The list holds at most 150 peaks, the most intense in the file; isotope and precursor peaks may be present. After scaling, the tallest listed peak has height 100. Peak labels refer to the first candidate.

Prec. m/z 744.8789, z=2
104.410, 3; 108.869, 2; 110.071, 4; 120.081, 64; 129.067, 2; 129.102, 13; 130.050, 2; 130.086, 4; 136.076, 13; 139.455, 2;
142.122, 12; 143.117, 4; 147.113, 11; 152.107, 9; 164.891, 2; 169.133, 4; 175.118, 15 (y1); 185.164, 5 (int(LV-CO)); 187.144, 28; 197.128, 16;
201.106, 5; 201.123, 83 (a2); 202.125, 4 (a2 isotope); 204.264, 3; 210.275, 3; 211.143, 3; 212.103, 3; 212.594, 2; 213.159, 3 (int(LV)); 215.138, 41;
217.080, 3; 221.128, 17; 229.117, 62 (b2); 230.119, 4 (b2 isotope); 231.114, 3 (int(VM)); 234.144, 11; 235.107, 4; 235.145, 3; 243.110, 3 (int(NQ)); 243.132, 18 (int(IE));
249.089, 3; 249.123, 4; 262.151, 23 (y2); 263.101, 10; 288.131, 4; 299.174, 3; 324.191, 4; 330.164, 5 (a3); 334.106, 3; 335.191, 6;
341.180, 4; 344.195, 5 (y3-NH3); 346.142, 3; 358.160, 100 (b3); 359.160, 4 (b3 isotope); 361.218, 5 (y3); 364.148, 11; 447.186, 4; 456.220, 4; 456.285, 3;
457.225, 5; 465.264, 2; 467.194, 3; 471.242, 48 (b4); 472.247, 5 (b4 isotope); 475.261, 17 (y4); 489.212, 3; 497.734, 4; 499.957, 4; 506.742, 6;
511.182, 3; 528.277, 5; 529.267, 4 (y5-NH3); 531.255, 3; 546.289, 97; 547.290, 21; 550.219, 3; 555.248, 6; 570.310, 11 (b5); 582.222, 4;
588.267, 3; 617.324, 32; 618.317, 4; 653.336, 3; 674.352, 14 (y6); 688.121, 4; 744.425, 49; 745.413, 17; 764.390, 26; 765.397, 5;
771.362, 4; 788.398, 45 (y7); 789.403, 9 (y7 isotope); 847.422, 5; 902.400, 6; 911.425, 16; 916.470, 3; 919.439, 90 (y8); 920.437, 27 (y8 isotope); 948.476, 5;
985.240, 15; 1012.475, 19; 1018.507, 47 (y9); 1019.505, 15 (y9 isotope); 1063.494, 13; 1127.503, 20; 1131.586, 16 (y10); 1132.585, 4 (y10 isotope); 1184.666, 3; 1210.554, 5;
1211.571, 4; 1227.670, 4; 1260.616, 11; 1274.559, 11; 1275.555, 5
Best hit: DIELVMNQANVSR
Posterior probability: 99%
Modifications: none
Chemical formula: C61H105N19O22S
Precursor error: +2.0 ppm
Bonds covered: 10 of 12
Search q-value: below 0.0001
Likely also present: LTFDTM(ox)FAPNTSK (2+), giving y1 147.113, b2 215.138, y2 234.144, y3 335.191, y5 546.289, y6 617.324, y7 764.390, y8 911.425, y9 1012.475, y10 1127.503, y11 1274.559

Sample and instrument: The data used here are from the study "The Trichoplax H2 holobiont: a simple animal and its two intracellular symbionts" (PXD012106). The sample derives from Trichoplax sp. H2. Experimental condition: material: whole animals. Enzymatic digestion was performed using trypsin. Setup: Q Exactive, HCD.